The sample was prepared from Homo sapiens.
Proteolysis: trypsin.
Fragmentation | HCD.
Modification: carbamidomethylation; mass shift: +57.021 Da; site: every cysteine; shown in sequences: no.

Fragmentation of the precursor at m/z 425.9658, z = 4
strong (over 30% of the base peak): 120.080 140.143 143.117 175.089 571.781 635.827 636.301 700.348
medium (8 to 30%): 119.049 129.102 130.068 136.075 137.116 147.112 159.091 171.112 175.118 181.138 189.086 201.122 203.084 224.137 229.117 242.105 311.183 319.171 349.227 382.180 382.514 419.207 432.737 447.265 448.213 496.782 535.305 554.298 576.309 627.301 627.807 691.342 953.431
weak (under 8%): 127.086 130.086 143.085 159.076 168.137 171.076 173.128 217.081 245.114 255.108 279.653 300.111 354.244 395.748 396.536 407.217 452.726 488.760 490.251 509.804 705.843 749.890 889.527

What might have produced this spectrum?
MAVEYDRFIESGRK
How sure: 99%

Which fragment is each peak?
ion	m/z
y1 +K	147.112
y4 +SGR	447.265
y4^2	224.137
y5 +E	576.309
y8^2 +RFI	496.782
y9^2 +D	554.298
y10^2 +Y	635.827
y11^2 +E	700.348
y12^2 +V	749.890
b2 +MA	203.084
y1-18	129.102
y1-17	130.086
y5-18^2	279.653
y11-18^2	691.342
a2	175.089
int AV-28	143.117
int AV	171.112
int ES-28	189.086
int VE-28	201.122
int ES	217.081
int VE	229.117
imm F	120.080
imm Y	136.075

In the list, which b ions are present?
b2.

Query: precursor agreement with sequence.
The error is -0.6 ppm, given a calculated m/z of 425.9661.

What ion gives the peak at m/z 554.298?
The signal at m/z 554.298 corresponds to y9^2, namely the last 9 residues (DRFIESGRK), charge 2+.

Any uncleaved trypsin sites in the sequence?
The number of missed sites is 2: after R7 and R13.